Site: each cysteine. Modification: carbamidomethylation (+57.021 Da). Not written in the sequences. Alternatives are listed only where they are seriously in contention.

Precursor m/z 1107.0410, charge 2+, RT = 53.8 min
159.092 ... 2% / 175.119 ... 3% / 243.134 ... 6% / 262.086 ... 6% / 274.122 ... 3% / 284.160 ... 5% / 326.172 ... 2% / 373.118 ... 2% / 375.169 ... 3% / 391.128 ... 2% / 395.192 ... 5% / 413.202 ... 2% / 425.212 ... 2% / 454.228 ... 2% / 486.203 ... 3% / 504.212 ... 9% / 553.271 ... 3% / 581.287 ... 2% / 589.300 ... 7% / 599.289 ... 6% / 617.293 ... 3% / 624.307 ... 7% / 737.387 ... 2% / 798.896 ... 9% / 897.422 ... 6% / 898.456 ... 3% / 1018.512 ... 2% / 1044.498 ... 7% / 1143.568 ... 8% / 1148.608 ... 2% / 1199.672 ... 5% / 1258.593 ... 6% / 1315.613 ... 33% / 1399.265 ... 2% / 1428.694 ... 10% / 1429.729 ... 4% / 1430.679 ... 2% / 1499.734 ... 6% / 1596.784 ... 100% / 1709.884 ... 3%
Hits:
1) LETCLPALGDVFCIAQSYR [very high, 99%]
Modified residues: only the fixed ones
Formula: C97H153N25O30S2
Share of listed intensity explained: 89%
Order not fixed by the main ion series: L1-E2, T3-C4, S17-Y18
What each peak is:
y(1): 175.119
y(3): 425.212
y(4): 553.271
y(5): 624.307
y(6): 737.387
y(7): 897.422
y(8): 1044.498
y(9): 1143.568
y(10): 1258.593
y(11): 1315.613
y(12): 1428.694
y(13): 1499.734
y(14): 1596.784
y(14)^2+: 798.896
y(15): 1709.884
b(2): 243.134
b(4): 504.212
b(5): 617.293
b(8): 898.456
b(3)-H2O: 326.172
b(4)-H2O: 486.203
b(5)-H2O: 599.289
a(5): 589.300
int TC: 262.086
int CL: 274.122
int ETC-H2O: 373.118
int TCL: 375.169
int ETC: 391.128
int PALGD: 454.228

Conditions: The sample originates from Homo sapiens. Experimental condition: run type: fraction series; strain: MHCC97H; material: cells; health: hepatocellular carcinoma; method: Q Exactive, data-dependent LC-MS/MS; fraction: fraction 17. Precursors were fragmented using HCD.